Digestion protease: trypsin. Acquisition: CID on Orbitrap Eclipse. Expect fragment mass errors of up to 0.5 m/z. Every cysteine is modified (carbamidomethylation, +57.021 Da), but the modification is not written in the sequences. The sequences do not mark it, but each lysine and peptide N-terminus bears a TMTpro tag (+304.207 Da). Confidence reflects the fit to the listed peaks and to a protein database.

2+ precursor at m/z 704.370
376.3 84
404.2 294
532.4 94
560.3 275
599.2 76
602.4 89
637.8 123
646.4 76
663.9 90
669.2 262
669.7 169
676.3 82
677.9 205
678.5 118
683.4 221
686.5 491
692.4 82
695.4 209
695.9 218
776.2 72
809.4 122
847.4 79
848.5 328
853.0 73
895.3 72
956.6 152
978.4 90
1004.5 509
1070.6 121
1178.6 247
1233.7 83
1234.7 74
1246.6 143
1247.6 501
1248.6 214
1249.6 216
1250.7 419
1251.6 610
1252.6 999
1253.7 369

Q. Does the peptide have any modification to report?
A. None.

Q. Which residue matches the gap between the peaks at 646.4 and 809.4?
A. The gap equals 163.0 and corresponds to tyrosine (Y), which has a residue mass of 163.1.

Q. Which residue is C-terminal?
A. Arginine, i.e. R.

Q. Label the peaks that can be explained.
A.
y4: 599.2
y7 +QNY: 1004.5
b1 +V: 404.2
b2 +Q: 532.4
b3 +N: 646.4
b4 +Y: 809.4
b5 +F: 956.6
b6 +N: 1070.6
b7 +Y: 1233.7
a1: 376.3
prec-H2O²⁺: 695.4
b7 isotope: 1234.7

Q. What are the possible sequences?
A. VQNYFNYR
Certainty: 99%

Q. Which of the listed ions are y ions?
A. y4 and y7.

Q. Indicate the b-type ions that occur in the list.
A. b1, b2, b3, b4, b5, b6 and b7.

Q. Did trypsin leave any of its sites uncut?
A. Missed sites: 0.

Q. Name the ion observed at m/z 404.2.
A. The ion observed at m/z 404.2 is b1. It represents the first residue (V), charge 1+.